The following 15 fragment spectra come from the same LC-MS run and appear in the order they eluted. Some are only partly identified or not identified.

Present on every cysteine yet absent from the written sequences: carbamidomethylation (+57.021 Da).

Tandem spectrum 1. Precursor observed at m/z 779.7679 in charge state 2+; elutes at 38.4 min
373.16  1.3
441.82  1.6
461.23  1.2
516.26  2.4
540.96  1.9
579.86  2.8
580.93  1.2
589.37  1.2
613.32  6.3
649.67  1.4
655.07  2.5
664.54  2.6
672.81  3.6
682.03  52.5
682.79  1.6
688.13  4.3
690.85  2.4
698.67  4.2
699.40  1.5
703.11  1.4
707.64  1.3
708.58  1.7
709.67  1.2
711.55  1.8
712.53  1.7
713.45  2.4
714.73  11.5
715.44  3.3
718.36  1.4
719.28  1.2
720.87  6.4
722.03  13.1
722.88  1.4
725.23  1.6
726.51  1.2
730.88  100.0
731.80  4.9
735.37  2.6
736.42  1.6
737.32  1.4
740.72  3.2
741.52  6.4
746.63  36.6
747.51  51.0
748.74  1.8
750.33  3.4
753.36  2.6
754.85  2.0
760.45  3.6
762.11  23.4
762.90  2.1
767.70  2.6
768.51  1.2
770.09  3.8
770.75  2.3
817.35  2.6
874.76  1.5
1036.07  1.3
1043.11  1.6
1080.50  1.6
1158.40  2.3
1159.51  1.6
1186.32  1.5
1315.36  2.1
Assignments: 655.07 y5; 817.35 b6; 1315.36 b10; 719.28 b6-H3PO4; 1158.40 a9; 730.88 precursor-H3PO4 2+; 770.75 precursor-H2O 2+
Top candidate: M[Oxidation]HDS[Phospho]HLSS[Phospho]DEPK (55%); else M[Oxidation]HDSHLS[Phospho]S[Phospho]DEPK (20%); else M[Oxidation]HDS[Phospho]HLS[Phospho]SDEPK (15%)
Neutral mass: 1557.521 Da

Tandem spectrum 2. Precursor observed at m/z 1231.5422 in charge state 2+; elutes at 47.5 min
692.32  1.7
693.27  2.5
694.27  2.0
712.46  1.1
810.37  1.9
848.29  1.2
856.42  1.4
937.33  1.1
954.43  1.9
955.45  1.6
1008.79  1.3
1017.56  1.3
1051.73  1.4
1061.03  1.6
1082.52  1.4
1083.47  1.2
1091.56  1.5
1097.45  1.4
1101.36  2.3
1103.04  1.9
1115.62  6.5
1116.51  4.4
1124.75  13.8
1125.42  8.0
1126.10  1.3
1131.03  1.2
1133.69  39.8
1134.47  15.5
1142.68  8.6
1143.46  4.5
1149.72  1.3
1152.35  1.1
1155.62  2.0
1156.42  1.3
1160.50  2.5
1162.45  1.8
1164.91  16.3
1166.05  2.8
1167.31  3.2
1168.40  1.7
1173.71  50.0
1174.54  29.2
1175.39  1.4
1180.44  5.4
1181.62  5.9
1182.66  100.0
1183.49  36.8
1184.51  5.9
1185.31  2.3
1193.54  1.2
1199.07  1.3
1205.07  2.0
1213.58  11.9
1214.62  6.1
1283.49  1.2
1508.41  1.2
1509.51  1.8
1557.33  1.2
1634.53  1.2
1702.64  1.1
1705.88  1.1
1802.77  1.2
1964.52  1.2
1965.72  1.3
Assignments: 1180.44 y11; 1173.71 y22 2+; 1115.62 b11; 712.46 y7-H3PO4; 856.42 y9-H3PO4; 1082.52 y11-H3PO4; 1125.42 y22-H3PO4 2+; 1164.91 y22-H2O 2+; 1182.66 precursor-H3PO4 2+; 1116.51 b11 isotope
Top candidate: DKTESVTSGPLS[Phospho]PEGSPSKS[Phospho]PSK (65%); else DKTESVTSGPLS[Phospho]PEGS[Phospho]PSKSPSK (10%); else DKTESVTSGPLS[Phospho]PEGSPS[Phospho]KSPSK (10%); else DKTESVTSGPLS[Phospho]PEGSPSKSPS[Phospho]K (10%)
Neutral mass: 2461.070 Da

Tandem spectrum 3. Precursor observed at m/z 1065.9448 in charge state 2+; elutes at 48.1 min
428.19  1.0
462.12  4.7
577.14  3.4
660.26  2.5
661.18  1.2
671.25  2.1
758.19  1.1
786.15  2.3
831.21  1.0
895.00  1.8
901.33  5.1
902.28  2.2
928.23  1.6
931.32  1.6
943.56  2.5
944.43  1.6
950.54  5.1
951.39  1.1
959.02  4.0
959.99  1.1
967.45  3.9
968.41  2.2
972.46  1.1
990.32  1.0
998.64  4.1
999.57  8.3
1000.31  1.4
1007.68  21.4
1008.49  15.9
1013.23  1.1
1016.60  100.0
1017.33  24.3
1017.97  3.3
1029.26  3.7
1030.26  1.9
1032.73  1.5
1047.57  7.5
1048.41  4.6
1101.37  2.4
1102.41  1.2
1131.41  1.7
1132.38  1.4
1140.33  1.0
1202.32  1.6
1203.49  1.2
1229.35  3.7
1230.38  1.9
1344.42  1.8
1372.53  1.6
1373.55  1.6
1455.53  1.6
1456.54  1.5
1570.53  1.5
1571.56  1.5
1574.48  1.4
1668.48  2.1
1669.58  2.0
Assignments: 462.12 y4; 577.14 y5 +D; 928.23 y8 +GLT[Phospho]; 1029.26 y9 +T; 1229.35 y11 +AE; 1007.68 y18 2+; 671.25 b6; 901.33 b8 +DD; 1101.37 b10 +AE; 1372.53 b13 +TGL; 1668.48 b15 +T[Phospho]D; 660.26 y6-H3PO4; 931.32 y9-H3PO4; 1131.41 y11-H3PO4; 959.02 y18-H3PO4 2+; 1455.53 b14-H3PO4; 1570.53 b15-H3PO4; 1016.60 precursor-H3PO4 2+; 661.18 y6-H3PO4 isotope; 902.28 b8 isotope; 1030.26 y9 isotope; 1102.41 b10 isotope; 1132.38 y11-H3PO4 isotope; 1230.38 y11 isotope; 1373.55 b13 isotope; 1456.54 b14-H3PO4 isotope; 1571.56 b15-H3PO4 isotope; 1669.58 b15 isotope
Top candidate: DQALKDDDAETGLT[Phospho]DGEEK with an M+1 precursor (90%)
Modifications: phosphorylation on T14 | Bonds covered: 8 of 18 | Neutral mass: 2129.875 Da (M+1 peak) | Order taken from the database: Q2-D6, A9-E10, G12-L13, G16-K19

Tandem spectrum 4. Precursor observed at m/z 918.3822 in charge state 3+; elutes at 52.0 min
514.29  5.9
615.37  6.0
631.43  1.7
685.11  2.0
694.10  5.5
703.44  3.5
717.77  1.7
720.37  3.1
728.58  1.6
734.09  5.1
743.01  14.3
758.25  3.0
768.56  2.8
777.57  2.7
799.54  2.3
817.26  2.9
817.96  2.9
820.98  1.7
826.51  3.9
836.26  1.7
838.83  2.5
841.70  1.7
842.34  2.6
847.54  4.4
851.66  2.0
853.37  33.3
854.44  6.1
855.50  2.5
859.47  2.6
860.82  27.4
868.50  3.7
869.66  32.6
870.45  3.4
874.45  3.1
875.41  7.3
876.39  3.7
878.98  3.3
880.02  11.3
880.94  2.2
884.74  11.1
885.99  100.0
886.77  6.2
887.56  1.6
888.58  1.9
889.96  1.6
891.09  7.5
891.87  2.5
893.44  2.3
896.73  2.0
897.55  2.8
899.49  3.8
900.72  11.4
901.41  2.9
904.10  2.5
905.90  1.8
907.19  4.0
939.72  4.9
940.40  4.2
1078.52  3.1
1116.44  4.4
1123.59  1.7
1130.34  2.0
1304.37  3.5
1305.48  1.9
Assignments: 875.41 b7; 897.55 b15 2+; 842.34 y16-H3PO4 2+; 869.66 y23 3+ or b23 3+; 885.99 precursor-H3PO4 3+; 876.39 b7 isotope
Top candidate: FIDKDQQPS[Phospho]GS[Phospho]EGEDDDAEAALKK (30%); else another sequence or form (70%)
Neutral mass: 2752.125 Da

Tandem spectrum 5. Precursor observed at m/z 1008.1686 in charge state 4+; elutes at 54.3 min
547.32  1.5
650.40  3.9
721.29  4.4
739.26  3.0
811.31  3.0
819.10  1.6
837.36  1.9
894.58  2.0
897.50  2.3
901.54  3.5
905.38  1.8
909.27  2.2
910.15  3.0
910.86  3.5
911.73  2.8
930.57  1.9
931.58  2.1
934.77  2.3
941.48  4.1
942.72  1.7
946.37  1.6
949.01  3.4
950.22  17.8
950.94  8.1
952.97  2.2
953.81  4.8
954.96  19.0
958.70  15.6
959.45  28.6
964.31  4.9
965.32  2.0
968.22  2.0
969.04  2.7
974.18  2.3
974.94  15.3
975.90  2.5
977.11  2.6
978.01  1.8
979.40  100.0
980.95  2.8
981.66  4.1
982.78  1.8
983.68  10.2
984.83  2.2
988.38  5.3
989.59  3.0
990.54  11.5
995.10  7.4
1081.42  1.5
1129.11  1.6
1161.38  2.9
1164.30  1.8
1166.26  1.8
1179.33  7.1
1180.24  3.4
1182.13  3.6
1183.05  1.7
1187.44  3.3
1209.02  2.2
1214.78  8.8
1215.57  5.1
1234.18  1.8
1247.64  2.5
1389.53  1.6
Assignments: none
Top candidate: no confident match
Neutral mass: 4028.645 Da

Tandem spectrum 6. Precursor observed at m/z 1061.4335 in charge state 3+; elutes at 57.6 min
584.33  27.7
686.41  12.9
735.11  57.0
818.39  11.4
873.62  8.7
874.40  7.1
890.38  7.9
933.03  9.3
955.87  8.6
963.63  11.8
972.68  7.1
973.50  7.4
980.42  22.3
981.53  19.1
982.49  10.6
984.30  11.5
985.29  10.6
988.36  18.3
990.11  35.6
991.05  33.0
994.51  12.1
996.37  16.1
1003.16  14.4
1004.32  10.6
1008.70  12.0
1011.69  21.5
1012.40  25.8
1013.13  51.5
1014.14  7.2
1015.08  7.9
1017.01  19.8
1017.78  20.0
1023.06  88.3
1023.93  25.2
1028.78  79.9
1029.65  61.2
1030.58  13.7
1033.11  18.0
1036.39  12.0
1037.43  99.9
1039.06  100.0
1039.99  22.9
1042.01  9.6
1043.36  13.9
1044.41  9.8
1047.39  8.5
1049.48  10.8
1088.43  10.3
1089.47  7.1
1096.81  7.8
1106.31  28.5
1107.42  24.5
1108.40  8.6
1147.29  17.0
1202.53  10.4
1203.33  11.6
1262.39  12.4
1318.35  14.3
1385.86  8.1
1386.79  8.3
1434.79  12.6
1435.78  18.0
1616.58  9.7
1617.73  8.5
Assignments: 584.33 y5; 980.42 y9; 735.11 y13 2+; 818.39 y14 2+ +S[Phospho]; 933.03 y16 2+ +TQ; 1039.06 y18 2+ +PD; 1096.81 y19 2+ +D; 1147.29 y20 2+ +T; 1262.39 y22 2+ +TE; 1434.79 y25 2+ +GCQ; 994.51 y26 3+ +L; 890.38 b9; 1106.31 b11 +TD; 1203.33 b12 +P; 1318.35 b13 +D; 1036.39 b19 2+; 1047.39 y19-H3PO4 2+; 973.50 b10-H2O; 1088.43 b11-H2O; 1616.58 b16-H3PO4; 990.11 y18-H3PO4 2+ or y17 2+; 1028.78 precursor-H3PO4 3+; 1089.47 b11-H2O isotope; 1107.42 b11 isotope; 1617.73 b16-H3PO4 isotope
Top candidate: GGSLGCQTETDPDTQS[Phospho]PPYMGATS[Phospho]PPKDK (75%); else GGSLGCQTETDPDTQS[Phospho]PPYMGAT[Phospho]SPPKDK (5%); else another sequence or form (20%)
Neutral mass: 3181.279 Da

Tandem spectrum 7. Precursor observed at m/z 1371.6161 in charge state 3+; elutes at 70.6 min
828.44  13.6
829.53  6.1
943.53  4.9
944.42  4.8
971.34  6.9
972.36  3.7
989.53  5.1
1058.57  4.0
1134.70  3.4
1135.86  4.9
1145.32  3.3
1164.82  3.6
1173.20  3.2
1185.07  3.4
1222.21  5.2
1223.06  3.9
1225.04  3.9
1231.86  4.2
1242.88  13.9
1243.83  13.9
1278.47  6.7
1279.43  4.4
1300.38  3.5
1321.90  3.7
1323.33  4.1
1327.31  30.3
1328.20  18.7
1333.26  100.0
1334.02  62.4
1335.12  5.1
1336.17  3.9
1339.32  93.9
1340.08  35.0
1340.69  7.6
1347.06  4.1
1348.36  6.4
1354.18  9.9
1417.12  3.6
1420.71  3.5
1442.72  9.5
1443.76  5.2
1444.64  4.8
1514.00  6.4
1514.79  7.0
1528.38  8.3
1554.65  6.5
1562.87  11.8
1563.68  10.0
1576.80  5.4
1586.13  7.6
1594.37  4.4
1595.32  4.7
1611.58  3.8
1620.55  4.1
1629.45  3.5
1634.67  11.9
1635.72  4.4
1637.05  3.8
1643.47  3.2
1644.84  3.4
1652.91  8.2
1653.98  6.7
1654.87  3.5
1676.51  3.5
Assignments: 828.44 y7; 943.53 y8 +D; 1058.57 y9 +D; 1442.72 y13; 1652.91 y15 +PL; 1134.70 y21 2+; 1242.88 y23 2+ +SE; 1300.38 y24 2+ +D; 1562.87 y29 2+; 989.53 b9; 1514.79 b14; 1528.38 b29 2+; 1420.71 y27-H3PO4 2+; 1327.31 b25-H2O 2+; 1594.37 b31-H3PO4 2+; 1644.84 b32-H3PO4 2+; 1339.32 precursor-H3PO4 3+; 829.53 y7 isotope; 1443.76 y13 isotope; 1653.98 y15 isotope
Top candidate: ESESEAKLDGETAS[Phospho]DSESRAETAPLPTSVDDTPEVLNR (45%); else ESESEAKLDGET[Phospho]ASDSESRAETAPLPTSVDDTPEVLNR (35%); else another sequence or form (20%)
Neutral mass: 4111.826 Da

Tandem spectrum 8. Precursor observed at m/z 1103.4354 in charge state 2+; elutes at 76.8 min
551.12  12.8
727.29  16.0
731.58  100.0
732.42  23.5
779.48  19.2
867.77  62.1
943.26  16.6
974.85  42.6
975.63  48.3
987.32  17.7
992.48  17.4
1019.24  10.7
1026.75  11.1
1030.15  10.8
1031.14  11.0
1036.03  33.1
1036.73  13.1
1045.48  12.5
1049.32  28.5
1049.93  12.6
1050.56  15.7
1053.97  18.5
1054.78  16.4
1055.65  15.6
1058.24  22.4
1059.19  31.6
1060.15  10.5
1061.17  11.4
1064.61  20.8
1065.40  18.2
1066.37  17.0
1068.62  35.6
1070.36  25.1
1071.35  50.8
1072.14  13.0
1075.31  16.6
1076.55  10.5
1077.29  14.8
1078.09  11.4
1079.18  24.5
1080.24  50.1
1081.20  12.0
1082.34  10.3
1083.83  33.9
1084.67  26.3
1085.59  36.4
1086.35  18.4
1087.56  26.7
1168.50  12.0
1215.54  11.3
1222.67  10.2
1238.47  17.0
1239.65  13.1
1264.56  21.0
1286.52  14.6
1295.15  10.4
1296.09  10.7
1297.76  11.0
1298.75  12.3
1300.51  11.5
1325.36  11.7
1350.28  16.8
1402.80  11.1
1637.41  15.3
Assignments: none
Top candidate: none found
Neutral mass: 2204.856 Da

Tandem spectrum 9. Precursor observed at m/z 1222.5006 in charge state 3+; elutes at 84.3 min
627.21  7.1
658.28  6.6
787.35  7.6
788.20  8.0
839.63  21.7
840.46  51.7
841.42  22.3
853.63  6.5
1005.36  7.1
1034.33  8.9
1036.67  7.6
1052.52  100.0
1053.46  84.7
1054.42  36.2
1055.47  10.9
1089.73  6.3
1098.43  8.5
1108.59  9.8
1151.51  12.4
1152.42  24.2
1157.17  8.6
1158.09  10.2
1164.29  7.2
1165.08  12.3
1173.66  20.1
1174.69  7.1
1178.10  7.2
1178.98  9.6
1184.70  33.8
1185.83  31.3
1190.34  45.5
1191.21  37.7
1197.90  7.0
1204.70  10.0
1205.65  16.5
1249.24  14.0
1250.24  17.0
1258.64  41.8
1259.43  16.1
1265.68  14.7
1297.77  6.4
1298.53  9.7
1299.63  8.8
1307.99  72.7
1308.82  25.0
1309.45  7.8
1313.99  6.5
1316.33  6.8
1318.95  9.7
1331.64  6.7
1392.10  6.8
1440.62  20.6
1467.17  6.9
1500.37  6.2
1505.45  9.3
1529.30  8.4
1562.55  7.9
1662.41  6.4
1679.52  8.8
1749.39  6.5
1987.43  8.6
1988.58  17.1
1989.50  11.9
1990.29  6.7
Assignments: none
Top candidate: no peptide assigned
Neutral mass: 3664.480 Da

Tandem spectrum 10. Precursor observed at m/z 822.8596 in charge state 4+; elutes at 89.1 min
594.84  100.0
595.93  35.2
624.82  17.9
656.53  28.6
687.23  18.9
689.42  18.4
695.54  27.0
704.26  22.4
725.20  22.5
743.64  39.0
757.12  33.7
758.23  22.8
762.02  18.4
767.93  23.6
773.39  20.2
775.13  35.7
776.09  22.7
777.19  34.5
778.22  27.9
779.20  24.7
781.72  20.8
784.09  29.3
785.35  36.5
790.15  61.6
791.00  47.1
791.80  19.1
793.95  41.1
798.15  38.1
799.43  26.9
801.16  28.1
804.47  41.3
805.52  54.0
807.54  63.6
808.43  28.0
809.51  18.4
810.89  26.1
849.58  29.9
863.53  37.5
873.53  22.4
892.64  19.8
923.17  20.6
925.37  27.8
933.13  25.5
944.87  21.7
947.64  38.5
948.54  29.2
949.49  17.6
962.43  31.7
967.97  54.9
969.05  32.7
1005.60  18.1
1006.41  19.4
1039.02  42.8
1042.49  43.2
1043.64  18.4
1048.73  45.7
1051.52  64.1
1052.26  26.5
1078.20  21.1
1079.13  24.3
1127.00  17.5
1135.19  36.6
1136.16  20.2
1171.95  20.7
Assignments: 947.64 y9; 962.43 y17 2+; 725.20 b8; 1006.41 b11 +PLA; 798.15 precursor-H3PO4 4+; 948.54 y9 isotope
Top candidate: SAPPAGDEPLAETES[Phospho]ES[Phospho]EAELAGFSPVVDVK (50%); else SAPPAGDEPLAET[Phospho]ESES[Phospho]EAELAGFSPVVDVK (15%); else SAPPAGDEPLAET[Phospho]ES[Phospho]ESEAELAGFSPVVDVK (10%); else S[Phospho]APPAGDEPLAETESES[Phospho]EAELAGFSPVVDVK (5%); else another sequence or form (20%)
Neutral mass: 3287.409 Da

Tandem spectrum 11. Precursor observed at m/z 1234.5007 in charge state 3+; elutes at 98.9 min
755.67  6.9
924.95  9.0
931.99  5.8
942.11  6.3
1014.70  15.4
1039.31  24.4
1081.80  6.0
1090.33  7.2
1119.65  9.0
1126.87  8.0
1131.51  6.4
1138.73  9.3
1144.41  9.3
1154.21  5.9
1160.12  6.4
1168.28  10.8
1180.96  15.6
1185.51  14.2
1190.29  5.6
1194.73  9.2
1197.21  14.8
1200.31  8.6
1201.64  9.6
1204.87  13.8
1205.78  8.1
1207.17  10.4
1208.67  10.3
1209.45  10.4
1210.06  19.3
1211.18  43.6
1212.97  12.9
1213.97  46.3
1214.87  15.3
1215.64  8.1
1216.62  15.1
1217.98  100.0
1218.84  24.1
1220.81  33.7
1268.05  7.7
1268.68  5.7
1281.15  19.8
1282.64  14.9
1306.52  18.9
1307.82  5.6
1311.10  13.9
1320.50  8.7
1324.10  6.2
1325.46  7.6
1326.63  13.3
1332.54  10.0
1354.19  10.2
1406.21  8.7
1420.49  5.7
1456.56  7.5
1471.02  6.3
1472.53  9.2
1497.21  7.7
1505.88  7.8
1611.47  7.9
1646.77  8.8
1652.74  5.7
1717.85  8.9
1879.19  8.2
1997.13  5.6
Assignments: none
Top candidate: unidentified
Neutral mass: 3700.480 Da

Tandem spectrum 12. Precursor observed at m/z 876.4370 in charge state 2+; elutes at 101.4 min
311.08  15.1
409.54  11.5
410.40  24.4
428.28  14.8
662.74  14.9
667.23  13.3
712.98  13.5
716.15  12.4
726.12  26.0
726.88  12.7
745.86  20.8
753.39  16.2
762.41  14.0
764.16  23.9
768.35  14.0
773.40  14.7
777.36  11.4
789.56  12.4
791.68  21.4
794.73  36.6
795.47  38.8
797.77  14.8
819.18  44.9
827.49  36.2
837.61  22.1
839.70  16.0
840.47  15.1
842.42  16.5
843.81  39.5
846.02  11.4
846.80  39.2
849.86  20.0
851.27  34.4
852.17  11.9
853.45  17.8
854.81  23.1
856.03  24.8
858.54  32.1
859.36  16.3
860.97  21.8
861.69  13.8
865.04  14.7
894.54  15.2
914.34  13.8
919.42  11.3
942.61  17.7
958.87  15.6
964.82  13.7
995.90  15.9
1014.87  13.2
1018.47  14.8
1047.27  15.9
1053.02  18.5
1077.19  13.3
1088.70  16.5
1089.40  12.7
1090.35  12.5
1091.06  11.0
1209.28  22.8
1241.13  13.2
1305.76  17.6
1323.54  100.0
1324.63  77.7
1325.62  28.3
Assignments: 858.54 y9; 1323.54 y13; 745.86 y14 2+ +S[Phospho]; 819.18 y15 2+ +F; 428.28 b3 +IFS[Phospho]; 1047.27 b9; 795.47 b7-H3PO4; 859.36 y9 isotope; 1324.63 y13 isotope
Top candidate: IFS[Phospho]PPDRGPAAATSRK with an M+1 precursor (45%); else LPT[Phospho]QFQPRM[Oxidation]KPQGK (10%); else another sequence or form (45%)
Neutral mass: 1750.859 Da (M+1 peak)

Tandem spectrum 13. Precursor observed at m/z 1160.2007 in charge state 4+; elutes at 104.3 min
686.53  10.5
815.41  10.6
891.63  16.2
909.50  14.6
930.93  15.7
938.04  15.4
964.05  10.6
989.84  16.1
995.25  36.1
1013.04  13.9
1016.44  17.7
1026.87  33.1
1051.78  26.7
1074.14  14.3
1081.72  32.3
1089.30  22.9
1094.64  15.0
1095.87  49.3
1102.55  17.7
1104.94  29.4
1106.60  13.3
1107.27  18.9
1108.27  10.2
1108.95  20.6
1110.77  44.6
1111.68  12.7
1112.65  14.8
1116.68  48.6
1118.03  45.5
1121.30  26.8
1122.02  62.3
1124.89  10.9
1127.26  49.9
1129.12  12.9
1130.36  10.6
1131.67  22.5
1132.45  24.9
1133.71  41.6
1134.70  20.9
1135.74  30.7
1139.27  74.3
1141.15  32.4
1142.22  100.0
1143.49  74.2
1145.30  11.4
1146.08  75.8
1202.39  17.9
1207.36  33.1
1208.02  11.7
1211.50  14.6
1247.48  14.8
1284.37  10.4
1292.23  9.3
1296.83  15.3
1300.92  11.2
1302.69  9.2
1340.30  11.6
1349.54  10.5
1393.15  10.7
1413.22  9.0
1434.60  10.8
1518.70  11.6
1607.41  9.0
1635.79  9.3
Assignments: none
Top candidate: unidentified
Neutral mass: 4636.774 Da

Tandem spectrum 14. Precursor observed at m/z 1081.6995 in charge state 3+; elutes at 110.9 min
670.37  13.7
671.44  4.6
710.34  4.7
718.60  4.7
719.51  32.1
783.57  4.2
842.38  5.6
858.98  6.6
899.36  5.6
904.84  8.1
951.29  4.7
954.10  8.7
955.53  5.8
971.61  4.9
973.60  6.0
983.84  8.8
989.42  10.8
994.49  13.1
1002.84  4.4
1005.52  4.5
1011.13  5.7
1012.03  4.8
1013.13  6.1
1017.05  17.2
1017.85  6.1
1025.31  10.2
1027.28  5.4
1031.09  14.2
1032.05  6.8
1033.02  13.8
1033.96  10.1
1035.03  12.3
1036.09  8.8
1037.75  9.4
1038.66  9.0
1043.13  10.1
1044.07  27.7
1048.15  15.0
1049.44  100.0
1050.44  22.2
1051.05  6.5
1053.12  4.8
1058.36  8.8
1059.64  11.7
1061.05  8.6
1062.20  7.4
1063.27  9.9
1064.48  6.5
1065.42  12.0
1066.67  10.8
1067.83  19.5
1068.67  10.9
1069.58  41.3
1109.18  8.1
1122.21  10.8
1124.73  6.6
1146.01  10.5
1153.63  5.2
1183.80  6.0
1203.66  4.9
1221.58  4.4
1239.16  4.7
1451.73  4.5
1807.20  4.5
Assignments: none
Top candidate: unknown
Neutral mass: 3242.077 Da

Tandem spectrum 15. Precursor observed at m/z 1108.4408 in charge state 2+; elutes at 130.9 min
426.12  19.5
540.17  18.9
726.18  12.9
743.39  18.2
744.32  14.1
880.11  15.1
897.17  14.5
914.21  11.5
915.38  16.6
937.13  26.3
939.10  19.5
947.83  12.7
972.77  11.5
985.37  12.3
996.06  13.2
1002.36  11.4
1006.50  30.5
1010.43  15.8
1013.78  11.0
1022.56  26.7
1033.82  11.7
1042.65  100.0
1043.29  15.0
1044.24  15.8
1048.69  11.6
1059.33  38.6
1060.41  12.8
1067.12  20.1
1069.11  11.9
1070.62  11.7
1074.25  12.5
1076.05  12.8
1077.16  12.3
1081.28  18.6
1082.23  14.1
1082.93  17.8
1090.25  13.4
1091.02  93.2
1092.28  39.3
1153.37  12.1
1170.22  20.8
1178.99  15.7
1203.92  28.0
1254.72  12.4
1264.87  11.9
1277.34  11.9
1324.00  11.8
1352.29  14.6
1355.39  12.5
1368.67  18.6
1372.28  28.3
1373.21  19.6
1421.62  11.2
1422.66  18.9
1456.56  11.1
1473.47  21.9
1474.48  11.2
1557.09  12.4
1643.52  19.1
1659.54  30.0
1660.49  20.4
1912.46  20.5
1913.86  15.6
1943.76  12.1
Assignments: none
Top candidate: unidentified
Neutral mass: 2214.867 Da

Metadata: The material is from Mus musculus. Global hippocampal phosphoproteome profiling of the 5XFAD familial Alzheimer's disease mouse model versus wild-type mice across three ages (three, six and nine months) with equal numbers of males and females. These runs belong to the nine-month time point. Conditions of this sample: material: hippocampus; time: 9 months of age; extract: TiO2-enriched phosphopeptides. The enzyme used for digestion was trypsin. How were the spectra acquired? On LTQ Orbitrap Elite, using CID. MS2 resolution: low (0.5 m/z tolerance).